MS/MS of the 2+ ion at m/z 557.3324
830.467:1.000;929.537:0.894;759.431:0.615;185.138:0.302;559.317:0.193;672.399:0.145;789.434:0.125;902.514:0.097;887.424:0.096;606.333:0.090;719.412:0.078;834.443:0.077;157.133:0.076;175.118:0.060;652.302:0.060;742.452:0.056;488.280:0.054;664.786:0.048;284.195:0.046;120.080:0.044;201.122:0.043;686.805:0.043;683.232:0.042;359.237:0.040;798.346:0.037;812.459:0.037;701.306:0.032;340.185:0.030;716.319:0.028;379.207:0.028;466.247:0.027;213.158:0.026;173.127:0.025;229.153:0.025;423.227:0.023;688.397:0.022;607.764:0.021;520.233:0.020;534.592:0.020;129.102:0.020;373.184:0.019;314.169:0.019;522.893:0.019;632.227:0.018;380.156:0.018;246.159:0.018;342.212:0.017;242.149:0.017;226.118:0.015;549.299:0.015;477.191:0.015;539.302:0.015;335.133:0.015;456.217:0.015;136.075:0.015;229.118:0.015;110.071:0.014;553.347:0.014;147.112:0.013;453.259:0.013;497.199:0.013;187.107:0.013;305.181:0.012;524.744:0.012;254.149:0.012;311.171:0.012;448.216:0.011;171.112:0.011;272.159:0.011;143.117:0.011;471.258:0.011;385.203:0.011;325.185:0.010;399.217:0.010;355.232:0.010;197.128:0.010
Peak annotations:
143.117 internal-VA-CO
157.133 a2
171.112 internal-VA
173.127 internal-SL-CO
175.118 y1
201.122 internal-SL
213.158 internal-IV
254.149 internal-ASL-H2O
272.159 internal-ASL
284.195 b3
314.169 internal-LAE
342.212 y3-NH3
355.232 b4
359.237 y3
385.203 internal-AELA
471.258 y4-NH3
488.280 y4
559.317 y5
672.399 y6
759.431 y7
812.459 y8-H2O
830.467 y8
929.537 y9
Assignment: AIVASLAELAR (99%)
Modifications: none; Molecular formula: C49H88N14O15; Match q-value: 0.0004; Source protein: Aromatic amino acid beta-eliminating lyase/threonine aldolase domain-containing protein (PPAR00522_LOCUS6177, A0A7S0YAR5); Observed mass: 1112.650 Da; Order not fixed by the main ion series: A1-I2, L9-A10

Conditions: The sample derives from Polytomella sp. SAG 198.80. Conditions of this sample: strain: SAG 198.80; material: cells; medium: HAP medium with acetate (1 gC/L); time: exponential growth phase. Cleavage enzyme: trypsin. Acquisition instrument: Q Exactive HF.